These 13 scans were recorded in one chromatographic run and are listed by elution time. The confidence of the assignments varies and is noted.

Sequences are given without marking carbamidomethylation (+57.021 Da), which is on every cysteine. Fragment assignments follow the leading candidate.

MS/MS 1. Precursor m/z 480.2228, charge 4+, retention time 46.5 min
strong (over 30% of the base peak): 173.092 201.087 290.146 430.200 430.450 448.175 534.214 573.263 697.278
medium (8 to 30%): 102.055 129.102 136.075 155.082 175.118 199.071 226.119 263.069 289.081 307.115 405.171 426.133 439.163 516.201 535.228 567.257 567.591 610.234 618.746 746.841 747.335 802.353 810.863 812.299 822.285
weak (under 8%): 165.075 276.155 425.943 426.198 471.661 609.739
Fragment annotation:
* 276.155 = y(2)
* 746.841 = y(12)++
* 810.863 = y(13)++
* 573.263 = y(14)+++
* 430.200 = y(14)++++
* 201.087 = b(2)
* 426.198 = b(4)
* 129.102 = y(1)-H2O
* 802.353 = y(13)-NH3++
* 173.092 = a(2)
* 102.055 = immonium E
* 430.450 = y(14)++++ M+1
Interpretation: AEPQEEEEEKEGKEEK
Assignment confidence: highly likely, 90%
Other contenders: none

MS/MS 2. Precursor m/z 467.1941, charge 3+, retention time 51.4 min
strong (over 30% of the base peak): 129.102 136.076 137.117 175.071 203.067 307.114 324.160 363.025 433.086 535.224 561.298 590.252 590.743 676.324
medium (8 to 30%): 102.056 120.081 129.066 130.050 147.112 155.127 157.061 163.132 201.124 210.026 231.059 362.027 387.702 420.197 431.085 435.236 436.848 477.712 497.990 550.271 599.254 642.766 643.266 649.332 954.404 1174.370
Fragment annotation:
* 147.112 = y(1)
* 561.298 = y(4)
* 676.324 = y(5)
* 420.197 = y(6)++
* 954.404 = y(7)
* 477.712 = y(7)++
* 535.224 = y(8)++
* 599.254 = y(9)++
* 642.766 = y(10)++
* 203.067 = b(2)
* 129.102 = y(1)-H2O
* 590.252 = y(9)-H2O++
* 590.743 = y(9)-NH3++
* 175.071 = a(2)
* 231.059 = internal-DD
* 102.056 = immonium E
* 136.076 = immonium Y
* 643.266 = y(10)++ M+1
Interpretation: N[Deamidated]SQDDYDEERK
Assignment confidence: almost certain, 99%
Other contenders: none

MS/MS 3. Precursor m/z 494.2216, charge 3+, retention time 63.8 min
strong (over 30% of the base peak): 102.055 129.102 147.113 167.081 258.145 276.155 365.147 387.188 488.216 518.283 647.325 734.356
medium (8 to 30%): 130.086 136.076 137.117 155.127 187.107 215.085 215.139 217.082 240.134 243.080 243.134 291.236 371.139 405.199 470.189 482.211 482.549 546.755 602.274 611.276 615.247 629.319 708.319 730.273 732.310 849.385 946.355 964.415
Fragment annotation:
* 147.113 = y(1)
* 276.155 = y(2)
* 405.199 = y(3)
* 518.283 = y(4)
* 647.325 = y(5)
* 734.356 = y(6)
* 849.385 = y(7)
* 964.415 = y(8)
* 546.755 = y(9)++
* 611.276 = y(10)++
* 129.102 = y(1)-H2O
* 130.086 = y(1)-NH3
* 258.145 = y(2)-H2O
* 387.188 = y(3)-H2O
* 629.319 = y(5)-H2O
* 602.274 = y(10)-H2O++
* 243.080 = b(2)-NH3
* 371.139 = b(3)-H2O
* 615.247 = b(5)-NH3
* 730.273 = b(6)-NH3
* 365.147 = b(6)-H2O++
* 946.355 = b(8)-NH3
* 488.216 = parent-H2O+++
* 215.139 = internal-EL-CO
* 217.082 = internal-SE
* 243.134 = internal-EL
* 102.055 = immonium E
Interpretation: QMEKDN[Deamidated]SELEEK
Assignment confidence: almost certain, 99%
Other contenders: none

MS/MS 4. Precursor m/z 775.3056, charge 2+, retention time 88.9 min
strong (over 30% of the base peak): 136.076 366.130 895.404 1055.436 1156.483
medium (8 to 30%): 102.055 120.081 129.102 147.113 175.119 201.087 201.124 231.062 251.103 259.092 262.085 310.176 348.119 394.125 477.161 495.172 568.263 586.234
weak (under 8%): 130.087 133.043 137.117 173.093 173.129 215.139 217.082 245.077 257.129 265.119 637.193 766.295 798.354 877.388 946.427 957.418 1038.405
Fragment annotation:
* 147.113 = y(1)
* 310.176 = y(2)
* 568.263 = y(4)
* 798.354 = y(6)
* 895.404 = y(7)
* 1055.436 = y(8)
* 1156.483 = y(9)
* 231.062 = b(2)
* 394.125 = b(3)
* 495.172 = b(4)
* 129.102 = y(1)-H2O
* 130.087 = y(1)-NH3
* 877.388 = y(7)-H2O
* 1038.405 = y(8)-NH3
* 477.161 = b(4)-H2O
* 637.193 = b(5)-H2O
* 366.130 = a(3)
* 766.295 = parent-H2O++
* 259.092 = internal-EE
* 262.085 = internal-TC
* 265.119 = internal-YT
* 586.234 = internal-PTEEE
* 102.055 = immonium E
* 133.043 = immonium C(cam)
* 136.076 = immonium Y
Interpretation: DN[Deamidated]YTCPTEEEYK
Assignment confidence: almost certain, 99%
Other contenders: none

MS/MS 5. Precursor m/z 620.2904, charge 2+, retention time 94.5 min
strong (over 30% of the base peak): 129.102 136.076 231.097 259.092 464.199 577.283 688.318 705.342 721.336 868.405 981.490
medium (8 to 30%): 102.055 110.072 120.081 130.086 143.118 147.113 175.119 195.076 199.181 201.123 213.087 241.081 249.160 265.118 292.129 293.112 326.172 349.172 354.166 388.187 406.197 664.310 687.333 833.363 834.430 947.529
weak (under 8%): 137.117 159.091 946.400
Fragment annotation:
* 147.113 = y(1)
* 349.172 = y(3)
* 464.199 = y(4)
* 577.283 = y(5)
* 705.342 = y(6)
* 868.405 = y(7)
* 981.490 = y(8)
* 259.092 = b(2)
* 129.102 = y(1)-H2O
* 130.086 = y(1)-NH3
* 687.333 = y(6)-H2O
* 688.318 = y(6)-NH3
* 241.081 = b(2)-H2O
* 354.166 = b(3)-H2O
* 102.055 = a(1)
* 231.097 = a(2)
* 292.129 = internal-YQ
* 388.187 = internal-EIY-H2O
* 406.197 = internal-EIY
* 136.076 = immonium Y
Interpretation: EEIYQLN[Deamidated]SDK
Assignment confidence: almost certain, 99%
Other contenders: none

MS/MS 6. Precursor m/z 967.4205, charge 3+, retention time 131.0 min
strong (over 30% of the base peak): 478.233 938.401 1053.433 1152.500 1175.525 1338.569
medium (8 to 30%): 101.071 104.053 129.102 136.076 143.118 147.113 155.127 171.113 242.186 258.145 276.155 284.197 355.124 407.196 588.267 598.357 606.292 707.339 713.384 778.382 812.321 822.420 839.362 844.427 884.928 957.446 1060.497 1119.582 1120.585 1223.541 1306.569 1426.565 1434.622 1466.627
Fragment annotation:
* 147.113 = y(1)
* 276.155 = y(2)
* 407.196 = y(3)
* 478.233 = y(4)
* 606.292 = y(5)
* 707.339 = y(6)
* 778.382 = y(7)
* 938.401 = y(8)
* 1053.433 = y(9)
* 1152.500 = y(10)
* 1223.541 = y(11)
* 1338.569 = y(12)
* 1466.627 = y(13)
* 171.113 = b(2)
* 284.197 = b(3)
* 598.357 = b(6)
* 713.384 = b(7)
* 844.427 = b(8)
* 1060.497 = b(10)
* 1175.525 = b(11)
* 588.267 = b(11)++
* 1306.569 = b(12)
* 1434.622 = b(13)
* 839.362 = b(15)++
* 129.102 = y(1)-H2O
* 258.145 = y(2)-H2O
* 143.118 = a(2)
* 242.186 = internal-IK
* 101.071 = immonium Q
* 104.053 = immonium M
Interpretation: AVIKN[Deamidated]ADMSEDMQQDAVDCATQAMEK
Assignment confidence: almost certain, 99%
Other contenders: none

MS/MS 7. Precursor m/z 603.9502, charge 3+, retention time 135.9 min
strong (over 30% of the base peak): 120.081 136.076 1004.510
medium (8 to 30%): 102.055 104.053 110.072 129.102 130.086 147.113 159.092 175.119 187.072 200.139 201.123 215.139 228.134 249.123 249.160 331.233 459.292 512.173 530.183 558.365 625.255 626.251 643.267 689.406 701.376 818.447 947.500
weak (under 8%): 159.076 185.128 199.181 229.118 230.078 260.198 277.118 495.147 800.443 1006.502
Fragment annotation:
* 147.113 = y(1)
* 260.198 = y(2)
* 331.233 = y(3)
* 459.292 = y(4)
* 558.365 = y(5)
* 689.406 = y(6)
* 818.447 = y(7)
* 947.500 = y(8)
* 1004.510 = y(9)
* 187.072 = b(2)
* 530.183 = b(6)
* 643.267 = b(7)
* 129.102 = y(1)-H2O
* 130.086 = y(1)-NH3
* 800.443 = y(7)-H2O
* 512.173 = b(6)-H2O
* 625.255 = b(7)-H2O
* 626.251 = b(7)-NH3
* 102.055 = a(1)
* 159.076 = a(2)
* 185.128 = internal-AL
* 200.139 = internal-NL-CO
* 228.134 = internal-NL
* 230.078 = internal-N[Deamidated]N
* 104.053 = immonium M
* 136.076 = immonium Y
Interpretation: EGGGN[Deamidated]NLYGEEMVQALK
Assignment confidence: about even, 55%
Other contenders: EGGGNN[Deamidated]LYGEEMVQALK (about even, 45%)
Too few site-determining ions to place the modification firmly.

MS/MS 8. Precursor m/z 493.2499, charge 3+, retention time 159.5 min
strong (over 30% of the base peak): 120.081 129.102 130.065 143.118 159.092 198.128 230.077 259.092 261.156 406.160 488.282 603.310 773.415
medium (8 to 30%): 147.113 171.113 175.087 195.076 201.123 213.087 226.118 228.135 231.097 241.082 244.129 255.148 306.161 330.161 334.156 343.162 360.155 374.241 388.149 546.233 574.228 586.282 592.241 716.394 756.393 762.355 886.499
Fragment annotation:
* 147.113 = y(1)
* 261.156 = y(2)
* 374.241 = y(3)
* 488.282 = y(4)
* 603.310 = y(5)
* 716.394 = y(6)
* 773.415 = y(7)
* 886.499 = y(8)
* 259.092 = b(2)
* 406.160 = b(3)
* 592.241 = b(4)
* 129.102 = y(1)-H2O
* 244.129 = y(2)-NH3
* 586.282 = y(5)-NH3
* 756.393 = y(7)-NH3
* 241.082 = b(2)-H2O
* 388.149 = b(3)-H2O
* 574.228 = b(4)-H2O
* 231.097 = a(2)
* 143.118 = internal-LG-CO
* 171.113 = internal-LG
* 228.135 = internal-NL
* 230.077 = internal-DN
* 306.161 = internal-FW-CO
* 334.156 = internal-FW
* 343.162 = internal-LDN
* 120.081 = immonium F
* 159.092 = immonium W
Interpretation: EEFWLGLDNLNK
Assignment confidence: almost certain, 99%
Other contenders: none

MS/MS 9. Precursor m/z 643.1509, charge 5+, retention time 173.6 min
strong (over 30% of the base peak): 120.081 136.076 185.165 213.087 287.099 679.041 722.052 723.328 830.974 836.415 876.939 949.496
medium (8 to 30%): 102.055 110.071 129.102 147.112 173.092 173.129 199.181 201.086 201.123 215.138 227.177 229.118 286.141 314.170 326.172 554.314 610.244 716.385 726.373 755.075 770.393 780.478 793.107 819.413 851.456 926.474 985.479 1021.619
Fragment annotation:
* 147.112 = y(1)
* 780.478 = y(7)
* 1021.619 = y(10)
* 830.974 = y(16)++
* 554.314 = y(16)+++
* 679.041 = y(20)+++
* 722.052 = y(21)+++
* 755.075 = y(22)+++
* 610.244 = b(5)
* 723.328 = b(6)
* 836.415 = b(7)
* 949.496 = b(8)
* 129.102 = y(1)-H2O
* 201.123 = y(2)-NH3
* 173.092 = internal-EA-CO
* 199.181 = internal-LL-CO
* 201.086 = internal-EA
* 227.177 = internal-LL
* 229.118 = internal-DL
* 286.141 = internal-VEG
* 102.055 = immonium E
* 110.071 = immonium H
Interpretation: LHDEDLLLVEGMSVPKDEAVGALHLIQAAK
Assignment confidence: highly likely, 90%
Other contenders: none

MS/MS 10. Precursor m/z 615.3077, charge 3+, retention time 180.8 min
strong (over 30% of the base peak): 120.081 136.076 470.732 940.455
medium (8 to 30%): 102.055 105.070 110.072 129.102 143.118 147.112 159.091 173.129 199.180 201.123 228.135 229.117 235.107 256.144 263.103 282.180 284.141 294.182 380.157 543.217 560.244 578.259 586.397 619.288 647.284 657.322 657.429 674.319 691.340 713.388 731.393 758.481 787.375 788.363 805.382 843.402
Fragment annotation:
* 147.112 = y(1)
* 294.182 = y(2)
* 657.322 = y(5)
* 843.402 = y(6)
* 940.455 = y(7)
* 470.732 = y(7)++
* 578.259 = b(6)
* 691.340 = b(7)
* 805.382 = b(8)
* 129.102 = y(1)-H2O
* 560.244 = b(6)-H2O
* 674.319 = b(7)-NH3
* 787.375 = b(8)-H2O
* 788.363 = b(8)-NH3
* 228.135 = internal-LN
* 256.144 = internal-PW-CO
* 284.141 = internal-PW
* 647.284 = internal-PWSEF
* 102.055 = immonium E
* 120.081 = immonium F
* 136.076 = immonium Y
* 159.091 = immonium W
Interpretation: QGAGTYLNVPWSEFFK
Assignment confidence: almost certain, 99%
Other contenders: none

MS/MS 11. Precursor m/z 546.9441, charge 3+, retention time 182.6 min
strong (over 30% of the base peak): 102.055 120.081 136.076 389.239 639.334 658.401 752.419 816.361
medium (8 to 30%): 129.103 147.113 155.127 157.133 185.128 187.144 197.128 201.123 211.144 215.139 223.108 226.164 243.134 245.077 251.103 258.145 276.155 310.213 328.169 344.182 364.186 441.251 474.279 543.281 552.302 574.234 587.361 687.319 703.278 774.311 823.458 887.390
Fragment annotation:
* 147.113 = y(1)
* 276.155 = y(2)
* 389.239 = y(3)
* 552.302 = y(4)
* 639.334 = y(5)
* 752.419 = y(6)
* 823.458 = y(7)
* 211.144 = b(2)
* 310.213 = b(3)
* 441.251 = b(4)
* 687.319 = b(6)
* 816.361 = b(7)
* 129.103 = y(1)-H2O
* 258.145 = y(2)-H2O
* 157.133 = internal-AL-CO
* 185.128 = internal-AL
* 197.128 = internal-PV
* 201.123 = internal-LS
* 215.139 = internal-LE-CO
* 223.108 = internal-SY-CO
* 243.134 = internal-LE
* 245.077 = internal-DE
* 251.103 = internal-SY
* 328.169 = internal-PVM
* 364.186 = internal-LSY
* 574.234 = internal-PVMMD
* 703.278 = internal-PVMMDE
* 102.055 = immonium E
* 136.076 = immonium Y
Interpretation: LPVMMDEALSYLEK
Assignment confidence: almost certain, 99%
Other contenders: none

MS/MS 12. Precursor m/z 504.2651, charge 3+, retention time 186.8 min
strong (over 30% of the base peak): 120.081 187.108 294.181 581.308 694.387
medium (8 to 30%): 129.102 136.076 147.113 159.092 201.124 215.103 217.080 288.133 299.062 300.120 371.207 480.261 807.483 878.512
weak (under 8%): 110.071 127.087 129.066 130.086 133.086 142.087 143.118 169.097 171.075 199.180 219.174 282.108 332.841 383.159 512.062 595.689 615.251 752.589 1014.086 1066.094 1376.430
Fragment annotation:
* 147.113 = y(1)
* 294.181 = y(2)
* 480.261 = y(3)
* 581.308 = y(4)
* 694.387 = y(5)
* 807.483 = y(6)
* 878.512 = y(7)
* 215.103 = b(2)
* 129.102 = y(1)-H2O
* 130.086 = y(1)-NH3
* 187.108 = a(2)
* 201.124 = internal-VT
* 217.080 = internal-TD
* 288.133 = internal-TW
* 120.081 = immonium F
* 159.092 = immonium W
Interpretation: DVTDTTALITWFK
Assignment confidence: almost certain, 99%
Other contenders: none

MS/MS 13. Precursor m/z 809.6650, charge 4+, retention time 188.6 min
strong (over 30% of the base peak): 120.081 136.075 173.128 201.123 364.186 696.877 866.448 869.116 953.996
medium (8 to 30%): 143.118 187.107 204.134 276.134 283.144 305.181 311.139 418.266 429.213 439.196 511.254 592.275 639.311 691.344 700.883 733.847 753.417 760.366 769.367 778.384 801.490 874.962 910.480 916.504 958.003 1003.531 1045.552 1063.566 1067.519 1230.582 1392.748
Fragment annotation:
* 204.134 = y(2)
* 305.181 = y(3)
* 418.266 = y(4)
* 801.490 = y(9)
* 916.504 = y(10)
* 1045.552 = y(11)
* 1392.748 = y(14)
* 696.877 = y(14)++
* 753.417 = y(15)++
* 874.962 = y(17)++
* 910.480 = y(18)++
* 953.996 = y(19)++
* 1003.531 = y(20)++
* 866.448 = y(25)+++
* 201.123 = b(2)
* 364.186 = b(3)
* 511.254 = b(4)
* 639.311 = b(5)
* 1067.519 = b(9)
* 1230.582 = b(10)
* 187.107 = y(2)-NH3
* 173.128 = a(2)
* 276.134 = internal-FQ
* 283.144 = internal-YF-CO
* 311.139 = internal-YF
* 429.213 = internal-PPSF
* 439.196 = internal-YFQ
* 592.275 = internal-PPSFY
* 691.344 = internal-PPSFYV
* 120.081 = immonium F
* 136.075 = immonium Y
Interpretation: SIYFQPPSFYVSAQDLPHIEN[Deamidated]GGVAVLTGK
Assignment confidence: almost certain, 99%
Other contenders: none

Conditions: The sample under study is from Homo sapiens. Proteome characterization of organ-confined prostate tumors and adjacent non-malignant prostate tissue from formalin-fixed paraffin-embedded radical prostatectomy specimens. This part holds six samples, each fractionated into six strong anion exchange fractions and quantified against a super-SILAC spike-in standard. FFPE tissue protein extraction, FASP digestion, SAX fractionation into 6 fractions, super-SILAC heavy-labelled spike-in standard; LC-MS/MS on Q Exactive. Conditions of this sample: material: prostate tissue, FFPE radical prostatectomy; extract: whole cell protein extract, FASP digest; method: super-SILAC spike-in, SAX fractionation, Q Exactive. The proteins had been digested by trypsin. The peptide ions were fragmented by HCD.